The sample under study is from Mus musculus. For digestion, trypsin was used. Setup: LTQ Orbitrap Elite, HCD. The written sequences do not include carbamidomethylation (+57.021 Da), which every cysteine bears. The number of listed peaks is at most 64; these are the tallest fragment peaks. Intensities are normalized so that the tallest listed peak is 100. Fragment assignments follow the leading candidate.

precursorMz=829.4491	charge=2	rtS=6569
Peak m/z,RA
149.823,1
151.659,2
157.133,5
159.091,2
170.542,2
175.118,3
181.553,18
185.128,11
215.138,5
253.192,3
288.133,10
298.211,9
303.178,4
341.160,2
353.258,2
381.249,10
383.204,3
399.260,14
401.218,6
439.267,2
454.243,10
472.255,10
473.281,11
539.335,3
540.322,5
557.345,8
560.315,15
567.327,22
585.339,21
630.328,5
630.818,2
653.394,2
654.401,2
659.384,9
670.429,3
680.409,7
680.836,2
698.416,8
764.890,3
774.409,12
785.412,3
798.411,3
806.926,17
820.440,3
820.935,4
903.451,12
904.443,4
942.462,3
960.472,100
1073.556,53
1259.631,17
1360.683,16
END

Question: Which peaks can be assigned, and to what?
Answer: 175.118 is y1; 303.178 is y2; 473.281 is y4; 560.315 is y5; 659.384 is y6; 774.409 is y7; 903.451 is y8; 960.472 is y9; 1073.556 is y10; 1259.631 is y11; 1360.683 is y12; 185.128 is b2; 298.211 is b3; 399.260 is b4; 585.339 is b5; 698.416 is b6; 942.462 is y9-18; 785.412 is y14-17^2; 381.249 is b4-18; 567.327 is b5-18; 680.409 is b6-18; 157.133 is a2; 557.345 is a5; 670.429 is a6; 820.440 is parent-18^2; 820.935 is parent-17^2; 215.138 is int IT; 288.133 is int TW; 383.204 is int ITW-18; 401.218 is int ITW; 159.091 is imm W

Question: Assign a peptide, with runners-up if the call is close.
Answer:
1. ALITWIGEDVSGLQR (confidence 99%)

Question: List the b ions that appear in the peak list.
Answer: b2, b3, b4, b5 and b6.

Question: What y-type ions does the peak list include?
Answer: y1, y2, y4, y5, y6, y7, y8, y9, y10, y11 and y12.